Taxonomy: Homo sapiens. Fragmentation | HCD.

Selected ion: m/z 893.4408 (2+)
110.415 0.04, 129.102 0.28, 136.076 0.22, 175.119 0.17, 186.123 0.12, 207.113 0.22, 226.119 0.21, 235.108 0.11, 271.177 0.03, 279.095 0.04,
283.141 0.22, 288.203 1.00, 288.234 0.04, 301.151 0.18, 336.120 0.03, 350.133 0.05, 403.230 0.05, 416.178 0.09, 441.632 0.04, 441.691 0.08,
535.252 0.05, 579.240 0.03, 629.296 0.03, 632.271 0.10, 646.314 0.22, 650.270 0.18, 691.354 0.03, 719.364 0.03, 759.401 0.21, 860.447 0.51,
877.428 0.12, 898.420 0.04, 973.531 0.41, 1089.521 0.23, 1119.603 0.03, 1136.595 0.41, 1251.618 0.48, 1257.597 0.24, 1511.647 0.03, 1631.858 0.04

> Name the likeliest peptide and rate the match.
AYDGKDYLTLNEDLR - 90%

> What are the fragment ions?
136.08 -> immonium Y | 175.12 -> y1 | 186.12 -> internal GK | 207.11 -> a2 | 235.11 -> b2 | 271.18 -> y2-17 | 279.10 -> internal YD | 288.20 -> y2 | 301.15 -> internal DGK | 336.12 -> internal YDG | 350.13 -> b3 | 403.23 -> y3 | 416.18 -> internal DGKD | 535.25 -> b5 | 632.27 -> b6-18 | 646.31 -> y5 | 759.40 -> y6 | 860.45 -> y7 | 973.53 -> y8 | 1136.60 -> y9 | 1251.62 -> y10

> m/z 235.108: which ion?
The ion at m/z 235.108 is b2, corresponding to the first 2 residues (AY), charge 1+.

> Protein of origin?
HLA class I histocompatibility antigen, alpha chain E (HLA-E, P13747), residues 138 to 152.

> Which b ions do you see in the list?
b2, b3 and b5.